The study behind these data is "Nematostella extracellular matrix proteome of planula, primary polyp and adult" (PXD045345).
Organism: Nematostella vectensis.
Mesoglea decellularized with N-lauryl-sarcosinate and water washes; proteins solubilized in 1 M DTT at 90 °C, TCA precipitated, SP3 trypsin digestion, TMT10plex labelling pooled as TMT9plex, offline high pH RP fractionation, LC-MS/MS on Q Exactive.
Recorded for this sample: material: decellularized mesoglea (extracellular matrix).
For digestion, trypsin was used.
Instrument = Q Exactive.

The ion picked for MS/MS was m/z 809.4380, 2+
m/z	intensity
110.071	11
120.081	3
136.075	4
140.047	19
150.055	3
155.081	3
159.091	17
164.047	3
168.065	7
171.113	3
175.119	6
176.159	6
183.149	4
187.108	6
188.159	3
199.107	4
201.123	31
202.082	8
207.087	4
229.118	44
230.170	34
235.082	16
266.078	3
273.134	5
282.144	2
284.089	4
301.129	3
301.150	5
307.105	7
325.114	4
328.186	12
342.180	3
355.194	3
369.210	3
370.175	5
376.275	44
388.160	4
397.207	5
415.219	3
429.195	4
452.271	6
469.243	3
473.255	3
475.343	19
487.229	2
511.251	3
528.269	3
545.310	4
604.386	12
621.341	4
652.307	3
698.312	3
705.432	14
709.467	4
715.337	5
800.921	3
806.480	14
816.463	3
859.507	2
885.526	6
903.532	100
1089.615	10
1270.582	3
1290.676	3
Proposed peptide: DIVSNWPTTEVK(tmt)
How sure: 0.99
Precursor mass error: +0.1 ppm
Residues whose order the peaks leave open: D1-I2
Peak labels:
376.275	y1 +K(tmt)
475.343	y2 +V
604.386	y3 +E
705.432	y4 +T
806.480	y5 +T
903.532	y6 +P
452.271	y6(2+)
1089.615	y7 +W
545.310	y7(2+)
1290.676	y9 +SN
229.118	b2 +DI
328.186	b3 +V
415.219	b4 +S
715.337	b6 +NW
885.526	y6-H2O
397.207	b4-H2O
511.251	b5-H2O
698.312	b6-NH3
201.123	a2
800.921	parent-NH3(2+)
171.113	internal PT-CO
187.108	internal VS
199.107	internal PT
202.082	internal SN
273.134	internal NW-CO
301.129	internal NW
301.150	internal VSN
388.160	internal SNW
429.195	internal PTTE
487.229	internal VSNW
528.269	internal PTTEV
159.091	immonium W
230.170	whole tag